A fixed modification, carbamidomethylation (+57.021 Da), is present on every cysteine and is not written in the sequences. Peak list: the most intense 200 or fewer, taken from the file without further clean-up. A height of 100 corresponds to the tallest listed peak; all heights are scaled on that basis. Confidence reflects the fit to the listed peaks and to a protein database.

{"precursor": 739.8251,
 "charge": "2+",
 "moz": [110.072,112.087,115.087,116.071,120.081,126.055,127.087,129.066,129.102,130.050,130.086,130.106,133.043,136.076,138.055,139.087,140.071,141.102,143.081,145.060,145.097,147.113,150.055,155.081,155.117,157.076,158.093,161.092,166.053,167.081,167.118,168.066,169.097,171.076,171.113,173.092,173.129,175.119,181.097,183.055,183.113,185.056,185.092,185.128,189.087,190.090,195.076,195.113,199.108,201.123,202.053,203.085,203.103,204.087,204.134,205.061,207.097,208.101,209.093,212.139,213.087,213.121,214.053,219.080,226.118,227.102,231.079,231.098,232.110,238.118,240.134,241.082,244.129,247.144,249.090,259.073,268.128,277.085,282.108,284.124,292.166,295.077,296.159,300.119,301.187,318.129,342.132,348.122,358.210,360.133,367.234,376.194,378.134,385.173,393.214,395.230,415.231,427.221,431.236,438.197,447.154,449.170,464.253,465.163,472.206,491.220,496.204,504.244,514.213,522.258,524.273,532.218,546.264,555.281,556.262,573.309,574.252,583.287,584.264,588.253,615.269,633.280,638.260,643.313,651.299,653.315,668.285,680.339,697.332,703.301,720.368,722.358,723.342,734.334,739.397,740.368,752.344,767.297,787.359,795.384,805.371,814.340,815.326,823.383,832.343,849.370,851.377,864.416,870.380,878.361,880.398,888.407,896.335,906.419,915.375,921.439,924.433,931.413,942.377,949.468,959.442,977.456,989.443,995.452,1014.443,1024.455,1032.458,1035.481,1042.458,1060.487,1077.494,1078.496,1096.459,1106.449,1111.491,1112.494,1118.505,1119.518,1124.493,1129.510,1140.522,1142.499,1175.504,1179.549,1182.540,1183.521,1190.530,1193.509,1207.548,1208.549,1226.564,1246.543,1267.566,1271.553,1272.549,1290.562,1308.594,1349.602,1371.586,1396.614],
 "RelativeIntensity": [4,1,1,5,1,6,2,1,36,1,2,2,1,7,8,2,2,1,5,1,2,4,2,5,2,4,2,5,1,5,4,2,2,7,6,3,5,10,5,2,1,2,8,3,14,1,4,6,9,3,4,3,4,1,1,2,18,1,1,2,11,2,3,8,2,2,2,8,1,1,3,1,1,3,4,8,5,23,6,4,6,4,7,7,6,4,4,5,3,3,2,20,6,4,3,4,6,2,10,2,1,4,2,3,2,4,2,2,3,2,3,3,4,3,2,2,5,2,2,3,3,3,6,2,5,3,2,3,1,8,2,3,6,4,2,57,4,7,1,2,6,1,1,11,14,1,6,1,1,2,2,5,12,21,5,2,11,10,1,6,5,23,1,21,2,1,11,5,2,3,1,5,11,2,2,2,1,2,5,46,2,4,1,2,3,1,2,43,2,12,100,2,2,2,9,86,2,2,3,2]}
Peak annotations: y_1 = 175.119; y_3 = 376.194; y_4 = 491.220; y_5 = 638.260; y_6 = 767.297; y_7 = 896.335; y_9 = 1096.459; y_10 = 1193.509; y_11 = 1290.562; b_2 = 189.087; y_1-NH3 = 158.093; y_6-CH4SO = 703.301; y_7-CH4SO = 832.343; y_8-CH4SO = 931.413; y_9-CH4SO = 1032.458; y_10-CH4SO = 1129.510; y_10-H2O = 1175.504; y_10-H2O²⁺ = 588.253; y_11-CH4SO = 1226.564; y_11-H2O = 1272.549; b_2-H2O = 171.076; b_3-H2O = 268.128; b_8-H2O = 823.383; b_9-CH4SO = 924.433; a_2 = 161.092; TPP internal = 296.159; PPTV internal = 395.230; PTVE internal = 427.221; PPTVE internal = 524.273; PTVEE internal = 556.262; PPTVEE internal = 653.315; imm R-NH3 = 112.087; b_2 13C = 190.090
Best candidate: STPPTVEEM(+15.99)DSNR
Match confidence: 99%
Modified residues: oxidation on M9
Calculated mass: 1477.6355 Da
Precursor error: +0.1 ppm
Explained intensity: 40%
Backbone bonds with an ion: 9 of 12

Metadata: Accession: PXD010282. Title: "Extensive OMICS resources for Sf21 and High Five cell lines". The study's record names Spodoptera frugiperda and Trichoplusia ni. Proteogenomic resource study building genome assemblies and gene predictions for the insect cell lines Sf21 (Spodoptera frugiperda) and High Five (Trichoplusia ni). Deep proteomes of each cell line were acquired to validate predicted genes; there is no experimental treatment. Sample details: strain: Sf21; material: cells; extract: tryptic peptides, high pH reversed-phase prefractionated; method: MaxQuant Andromeda peak list, HCD FTMS. Proteolytic enzyme: trypsin. Note that fragments of known charge are reported as if singly charged.